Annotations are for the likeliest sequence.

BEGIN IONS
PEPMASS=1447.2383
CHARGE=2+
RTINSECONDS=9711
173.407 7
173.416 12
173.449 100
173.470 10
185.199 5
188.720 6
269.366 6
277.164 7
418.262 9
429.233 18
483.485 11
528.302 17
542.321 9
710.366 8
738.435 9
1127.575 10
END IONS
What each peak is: 418.262 = y4; 710.366 = y6; 429.233 = b4; 528.302 = b5; 738.435 = b7
Candidates, best first:
* VLTDVLPILEAQEDFTNDGLYEAISK	tentative, 60%
Neutral mass: 2892.462 Da

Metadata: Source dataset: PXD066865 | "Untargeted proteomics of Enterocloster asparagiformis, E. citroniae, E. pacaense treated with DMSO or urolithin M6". The protease used was trypsin. Spectra from Orbitrap Fusion.